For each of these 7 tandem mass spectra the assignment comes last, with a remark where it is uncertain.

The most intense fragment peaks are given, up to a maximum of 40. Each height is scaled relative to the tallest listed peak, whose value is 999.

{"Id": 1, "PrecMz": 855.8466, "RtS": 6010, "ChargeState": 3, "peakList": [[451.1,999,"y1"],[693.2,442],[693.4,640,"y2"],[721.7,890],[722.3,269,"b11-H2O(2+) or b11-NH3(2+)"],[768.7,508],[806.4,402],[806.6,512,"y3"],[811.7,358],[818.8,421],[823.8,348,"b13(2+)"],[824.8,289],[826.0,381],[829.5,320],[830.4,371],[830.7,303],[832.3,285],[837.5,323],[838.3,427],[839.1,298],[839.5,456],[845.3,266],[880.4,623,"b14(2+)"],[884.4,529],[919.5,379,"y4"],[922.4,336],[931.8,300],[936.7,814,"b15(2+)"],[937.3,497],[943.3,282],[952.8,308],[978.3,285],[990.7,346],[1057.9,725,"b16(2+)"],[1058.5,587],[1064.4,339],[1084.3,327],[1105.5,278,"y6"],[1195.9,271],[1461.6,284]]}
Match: (+304.21)-ILSISADIETIGEILK(+114.03)K(+304.21), 0.40

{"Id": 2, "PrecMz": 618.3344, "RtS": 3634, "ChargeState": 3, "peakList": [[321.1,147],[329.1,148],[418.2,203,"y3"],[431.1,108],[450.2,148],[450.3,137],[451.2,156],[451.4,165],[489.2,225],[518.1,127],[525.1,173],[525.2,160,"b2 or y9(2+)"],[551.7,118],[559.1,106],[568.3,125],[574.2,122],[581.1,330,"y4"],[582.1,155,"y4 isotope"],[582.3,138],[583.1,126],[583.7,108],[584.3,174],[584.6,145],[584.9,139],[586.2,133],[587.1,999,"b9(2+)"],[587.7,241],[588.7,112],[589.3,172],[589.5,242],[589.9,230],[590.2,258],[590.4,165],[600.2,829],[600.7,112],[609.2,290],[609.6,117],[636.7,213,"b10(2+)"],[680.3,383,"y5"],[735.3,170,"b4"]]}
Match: (+304.21)-YGPLS(-18.01)GVNVVYDQR, 0.40

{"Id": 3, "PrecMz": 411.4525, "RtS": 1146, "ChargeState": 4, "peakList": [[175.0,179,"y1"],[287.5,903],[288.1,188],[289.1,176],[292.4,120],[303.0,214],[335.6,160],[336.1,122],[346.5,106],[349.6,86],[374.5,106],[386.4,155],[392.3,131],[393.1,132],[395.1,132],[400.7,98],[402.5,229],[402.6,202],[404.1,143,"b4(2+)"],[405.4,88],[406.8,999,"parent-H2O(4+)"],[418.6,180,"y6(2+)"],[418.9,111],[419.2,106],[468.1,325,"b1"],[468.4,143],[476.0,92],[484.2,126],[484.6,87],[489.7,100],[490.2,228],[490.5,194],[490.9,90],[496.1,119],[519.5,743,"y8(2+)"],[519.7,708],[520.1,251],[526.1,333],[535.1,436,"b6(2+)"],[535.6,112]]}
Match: (+304.21)-YHSDFNRQ(+0.98)DR, 0.60; alternatively (+304.21)-YHSDFN(+0.98)RQDR, 0.35
Same sequence; the site is what is uncertain.

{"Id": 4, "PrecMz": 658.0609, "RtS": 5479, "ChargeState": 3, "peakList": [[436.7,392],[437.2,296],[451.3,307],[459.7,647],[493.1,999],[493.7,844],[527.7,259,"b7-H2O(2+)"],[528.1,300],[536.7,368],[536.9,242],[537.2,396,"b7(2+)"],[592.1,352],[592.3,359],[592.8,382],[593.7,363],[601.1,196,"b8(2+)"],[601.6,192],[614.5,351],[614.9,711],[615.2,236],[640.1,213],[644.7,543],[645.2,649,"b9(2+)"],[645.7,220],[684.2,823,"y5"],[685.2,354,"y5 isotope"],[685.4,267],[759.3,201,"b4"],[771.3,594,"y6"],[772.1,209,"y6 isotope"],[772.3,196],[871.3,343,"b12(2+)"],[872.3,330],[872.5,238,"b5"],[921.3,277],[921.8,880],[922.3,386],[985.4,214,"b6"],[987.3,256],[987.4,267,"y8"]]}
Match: (+304.21)-IILDLISESPIK(+114.03)GR, 0.90

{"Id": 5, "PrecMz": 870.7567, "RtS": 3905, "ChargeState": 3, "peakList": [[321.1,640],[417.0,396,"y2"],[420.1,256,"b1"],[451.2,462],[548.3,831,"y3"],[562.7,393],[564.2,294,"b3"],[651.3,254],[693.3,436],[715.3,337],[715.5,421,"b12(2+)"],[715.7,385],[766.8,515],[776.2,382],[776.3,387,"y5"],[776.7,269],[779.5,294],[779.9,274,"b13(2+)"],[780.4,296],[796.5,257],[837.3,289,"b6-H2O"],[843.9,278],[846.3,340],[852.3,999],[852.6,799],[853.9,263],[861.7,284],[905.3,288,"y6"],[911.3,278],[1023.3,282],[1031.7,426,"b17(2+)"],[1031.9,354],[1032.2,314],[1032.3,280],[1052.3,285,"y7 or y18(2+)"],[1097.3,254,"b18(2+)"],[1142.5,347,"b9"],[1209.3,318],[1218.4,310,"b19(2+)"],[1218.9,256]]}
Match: (+304.21)-DSGPPPSTVSEAEFEDIMK(+114.03)R, 0.40

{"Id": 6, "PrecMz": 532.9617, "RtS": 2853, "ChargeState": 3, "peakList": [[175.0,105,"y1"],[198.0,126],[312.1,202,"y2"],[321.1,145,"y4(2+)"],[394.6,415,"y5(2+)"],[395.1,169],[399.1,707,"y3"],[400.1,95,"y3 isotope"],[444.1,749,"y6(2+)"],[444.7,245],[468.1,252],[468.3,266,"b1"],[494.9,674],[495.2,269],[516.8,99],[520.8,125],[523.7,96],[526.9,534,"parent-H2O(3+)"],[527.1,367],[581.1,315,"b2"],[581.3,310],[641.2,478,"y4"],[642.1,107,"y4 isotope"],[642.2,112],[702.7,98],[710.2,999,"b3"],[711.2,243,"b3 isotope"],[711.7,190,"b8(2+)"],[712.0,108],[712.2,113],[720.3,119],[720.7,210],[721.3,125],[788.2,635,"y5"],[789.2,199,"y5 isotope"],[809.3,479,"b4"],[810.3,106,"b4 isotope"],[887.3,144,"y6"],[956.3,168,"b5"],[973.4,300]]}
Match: (+304.21)-YIEVFK(+114.03)SHR, 0.90

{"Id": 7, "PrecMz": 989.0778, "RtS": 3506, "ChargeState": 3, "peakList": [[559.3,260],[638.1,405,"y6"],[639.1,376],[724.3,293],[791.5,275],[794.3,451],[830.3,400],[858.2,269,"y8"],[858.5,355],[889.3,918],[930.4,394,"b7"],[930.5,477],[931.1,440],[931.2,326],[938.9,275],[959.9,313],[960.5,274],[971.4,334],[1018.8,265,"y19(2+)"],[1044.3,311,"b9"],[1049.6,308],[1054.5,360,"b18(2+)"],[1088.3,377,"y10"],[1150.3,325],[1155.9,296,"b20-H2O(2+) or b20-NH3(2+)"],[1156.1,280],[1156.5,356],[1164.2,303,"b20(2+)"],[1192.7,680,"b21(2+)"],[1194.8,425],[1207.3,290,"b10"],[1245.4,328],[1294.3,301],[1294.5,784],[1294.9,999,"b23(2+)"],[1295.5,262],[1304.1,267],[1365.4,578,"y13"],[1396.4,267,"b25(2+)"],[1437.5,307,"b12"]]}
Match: (+304.21)-GAYGGGYGGYDDYGGYN(+0.98)DGYGFGSDR, 0.85

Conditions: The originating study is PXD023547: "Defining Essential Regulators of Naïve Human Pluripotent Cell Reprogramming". The sample was taken from Homo sapiens. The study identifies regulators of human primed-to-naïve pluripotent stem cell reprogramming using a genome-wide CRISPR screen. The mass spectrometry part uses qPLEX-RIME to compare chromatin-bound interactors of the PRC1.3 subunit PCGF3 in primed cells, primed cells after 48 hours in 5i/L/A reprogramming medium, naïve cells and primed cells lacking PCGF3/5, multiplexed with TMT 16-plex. Sample details: material: pluripotent stem cell chromatin; extract: anti-PCGF3+5 chromatin immunoprecipitation (RIME). Digestion of the proteins employed trypsin. Spectra from Orbitrap Fusion Lumos, fragmentation method CID. MS2 resolution: low (0.5 m/z tolerance).